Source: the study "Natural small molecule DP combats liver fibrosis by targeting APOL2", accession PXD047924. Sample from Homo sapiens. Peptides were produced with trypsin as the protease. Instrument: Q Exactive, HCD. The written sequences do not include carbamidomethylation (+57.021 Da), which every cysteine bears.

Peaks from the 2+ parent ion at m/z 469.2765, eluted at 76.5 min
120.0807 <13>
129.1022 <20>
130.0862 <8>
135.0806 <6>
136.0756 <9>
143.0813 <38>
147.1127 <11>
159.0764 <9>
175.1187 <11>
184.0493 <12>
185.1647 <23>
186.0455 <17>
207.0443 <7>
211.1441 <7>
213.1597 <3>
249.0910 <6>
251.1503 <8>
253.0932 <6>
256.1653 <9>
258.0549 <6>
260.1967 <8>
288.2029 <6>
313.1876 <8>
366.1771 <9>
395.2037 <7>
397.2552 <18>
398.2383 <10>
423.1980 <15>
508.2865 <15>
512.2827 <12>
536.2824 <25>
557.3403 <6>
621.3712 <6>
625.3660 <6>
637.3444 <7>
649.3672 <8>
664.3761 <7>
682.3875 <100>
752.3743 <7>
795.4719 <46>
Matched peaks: 147.1127 y1, 260.1967 y2, 397.2552 y3, 512.2827 y4, 625.3660 y5, 682.3875 y6, 795.4719 y7, 398.2383 y7²⁺, 143.0813 b1, 256.1653 b2, 313.1876 b3, 129.1022 y1-H2O, 130.0862 y1-NH3, 664.3761 y6-H2O, 251.1503 int(HI), 253.0932 int(DH), 366.1771 int(IDH), 423.1980 int(GIDH)
Candidates, best first:
#1 [Carbamyl]-VIGIDHIK 85%
Calculated mass: 936.5393 Da
Precursor error: -0.9 ppm
Matched intensity: 61%
Bond coverage: 7 of 7
From protein: Protein-L-isoaspartate(D-aspartate) O-methyltransferase (PCMT1, P22061)
Organism: Homo sapiens
Residues whose order the peaks leave open: none